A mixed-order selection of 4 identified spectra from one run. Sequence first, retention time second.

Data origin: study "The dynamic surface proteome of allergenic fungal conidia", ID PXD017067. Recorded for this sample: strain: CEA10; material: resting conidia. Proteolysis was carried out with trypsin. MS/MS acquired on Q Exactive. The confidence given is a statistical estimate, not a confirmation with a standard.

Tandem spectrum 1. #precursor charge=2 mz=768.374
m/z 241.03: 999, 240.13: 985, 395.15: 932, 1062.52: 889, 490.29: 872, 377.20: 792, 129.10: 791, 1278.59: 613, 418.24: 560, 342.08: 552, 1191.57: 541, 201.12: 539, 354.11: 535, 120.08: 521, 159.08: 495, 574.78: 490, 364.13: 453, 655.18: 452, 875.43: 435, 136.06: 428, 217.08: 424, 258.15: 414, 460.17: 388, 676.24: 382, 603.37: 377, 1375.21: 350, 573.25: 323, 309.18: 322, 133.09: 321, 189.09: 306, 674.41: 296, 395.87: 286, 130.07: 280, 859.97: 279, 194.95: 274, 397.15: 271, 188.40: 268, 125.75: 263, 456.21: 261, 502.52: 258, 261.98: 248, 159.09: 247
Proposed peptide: GTVSEGDSEAILTEK - almost certain
Marked peaks: y1-H2O at 129.10, b2 at 159.08, b3-H2O at 240.13, b3 at 258.15, y3 at 377.20, b5-H2O at 456.21, y4 at 490.29, y5 at 603.37, y6 at 674.41, y10 at 1062.52, y11 at 1191.57, y12 at 1278.59
tR = 95.1 min

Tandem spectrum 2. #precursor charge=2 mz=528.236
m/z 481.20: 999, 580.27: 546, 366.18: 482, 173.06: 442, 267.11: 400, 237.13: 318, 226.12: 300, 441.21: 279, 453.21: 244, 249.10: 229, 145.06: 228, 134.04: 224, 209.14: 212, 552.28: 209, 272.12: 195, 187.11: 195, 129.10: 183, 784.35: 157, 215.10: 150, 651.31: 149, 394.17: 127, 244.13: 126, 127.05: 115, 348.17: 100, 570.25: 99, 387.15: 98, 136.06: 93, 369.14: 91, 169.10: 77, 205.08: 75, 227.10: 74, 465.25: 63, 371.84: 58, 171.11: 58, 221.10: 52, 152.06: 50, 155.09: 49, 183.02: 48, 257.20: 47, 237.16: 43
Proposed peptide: DGVDVEHVAD - almost certain
Marked peaks: y1 at 134.04, a2 at 145.06, b2 at 173.06, y2 at 205.08, a3 at 244.13, b3 at 272.12, int VEH-H2O at 348.17, int VEH at 366.18, b4-H2O at 369.14, b4 at 387.15, y4 at 441.21, int DVEH at 481.20, y5 at 570.25, y6-H2O at 651.31, y7 at 784.35
tR = 72.5 min

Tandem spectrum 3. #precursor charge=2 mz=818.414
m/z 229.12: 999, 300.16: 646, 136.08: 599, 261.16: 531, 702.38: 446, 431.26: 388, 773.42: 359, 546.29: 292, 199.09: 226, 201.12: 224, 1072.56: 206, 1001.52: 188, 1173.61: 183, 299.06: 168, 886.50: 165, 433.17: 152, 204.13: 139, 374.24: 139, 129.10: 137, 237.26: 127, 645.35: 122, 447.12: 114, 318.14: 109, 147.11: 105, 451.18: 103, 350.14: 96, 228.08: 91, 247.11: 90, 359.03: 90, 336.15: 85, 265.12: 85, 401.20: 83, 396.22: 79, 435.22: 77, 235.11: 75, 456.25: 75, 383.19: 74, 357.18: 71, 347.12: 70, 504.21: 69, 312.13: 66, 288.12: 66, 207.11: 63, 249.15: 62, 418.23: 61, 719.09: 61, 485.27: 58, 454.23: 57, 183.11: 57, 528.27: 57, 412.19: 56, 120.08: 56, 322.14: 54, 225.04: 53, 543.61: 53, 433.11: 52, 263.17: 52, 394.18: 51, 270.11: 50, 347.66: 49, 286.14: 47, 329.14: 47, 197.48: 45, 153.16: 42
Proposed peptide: IDAYTADLAGVDGIGGK - almost certain
Marked peaks: y1-H2O at 129.10, Imm-Y at 136.08, y1 at 147.11, a2 at 201.12, y2 at 204.13, int AY-CO at 207.11, b2 at 229.12, int AY at 235.11, int YT-H2O at 247.11, y3 at 261.16, int YT at 265.12, int TAD-H2O at 270.11, int TAD at 288.12, b3 at 300.16, int AYT-H2O at 318.14, int GVDG at 329.14, int AYT at 336.15, int DAY at 350.14, y4 at 374.24, int TADL at 401.20, y5 at 431.26, int DAYT at 451.18, y6-H2O at 528.27, y6 at 546.29, y7 at 645.35, y8 at 702.38, y9 at 773.42, y10 at 886.50, y11 at 1001.52, y12 at 1072.56, y13 at 1173.61
tR = 106.8 min

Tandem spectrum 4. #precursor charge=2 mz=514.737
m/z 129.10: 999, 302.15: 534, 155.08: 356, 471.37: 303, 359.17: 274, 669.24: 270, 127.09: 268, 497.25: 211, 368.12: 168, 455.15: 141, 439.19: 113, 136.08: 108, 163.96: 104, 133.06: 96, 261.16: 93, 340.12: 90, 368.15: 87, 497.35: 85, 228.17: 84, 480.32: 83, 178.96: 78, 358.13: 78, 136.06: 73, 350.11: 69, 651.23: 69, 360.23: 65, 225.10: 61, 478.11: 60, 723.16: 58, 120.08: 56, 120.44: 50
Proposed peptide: DDHSVDVKN - almost certain
Marked peaks: y1 at 133.06, y2 at 261.16, a3 at 340.12, b3-H2O at 350.11, y3 at 360.23, b3 at 368.12, int DHSV at 439.19, b4 at 455.15, b6-H2O at 651.23, b6 at 669.24
tR = 89.9 min